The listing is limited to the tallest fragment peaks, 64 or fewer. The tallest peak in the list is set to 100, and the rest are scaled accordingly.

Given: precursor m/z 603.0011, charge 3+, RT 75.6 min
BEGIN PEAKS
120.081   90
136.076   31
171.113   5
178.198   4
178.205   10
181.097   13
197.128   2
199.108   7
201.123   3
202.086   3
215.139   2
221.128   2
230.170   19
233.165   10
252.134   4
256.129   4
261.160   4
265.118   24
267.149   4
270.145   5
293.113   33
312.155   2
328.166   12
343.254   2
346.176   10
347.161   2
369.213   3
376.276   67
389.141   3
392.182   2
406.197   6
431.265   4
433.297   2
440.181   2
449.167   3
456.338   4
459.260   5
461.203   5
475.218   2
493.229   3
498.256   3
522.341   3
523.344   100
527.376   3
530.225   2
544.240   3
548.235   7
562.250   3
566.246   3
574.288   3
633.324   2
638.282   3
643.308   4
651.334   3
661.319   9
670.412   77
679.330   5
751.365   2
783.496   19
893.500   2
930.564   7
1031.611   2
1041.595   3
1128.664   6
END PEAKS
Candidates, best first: {"YEISSVPTFLFFK[+229.1629]": "secure"}
Calculated mass: 1805.9807 Da
Error: +0.4 ppm
Share of listed intensity explained: 83%
Cleavages seen: 10 of 12
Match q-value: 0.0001
Identified fragments:
523.344  y2
120.081  immonium F
670.412  y3
376.276  y1
293.113  b2
136.076  immonium Y
265.118  a2
783.496  y4
230.170  tag ion
181.097  int PT-18
328.166  int PTF-18
233.165  int FL-28
346.176  int PTF
661.319  b6-18
199.108  int PT
930.564  y5
406.197  b3
1128.664  y7
171.113  int PT-28
679.330  b6
459.260  int PTFL
261.160  int FL
562.250  b5-18
201.123  int IS
651.334  a6
493.229  b4
475.218  b4-18
1031.611  y6
197.128  int VP

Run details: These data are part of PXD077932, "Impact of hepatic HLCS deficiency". Sampled organism(s): Mus musculus. Experimental condition: run type: fraction series; material: liver; genotype: Hlcs floxed; time: 24 h fasted; tmt mix: eGFP-injected control and iCre-injected Hlcs liver knockout; fraction: 11. The protease here was trypsin. Instrument: Orbitrap Fusion Lumos (fragmentation by HCD).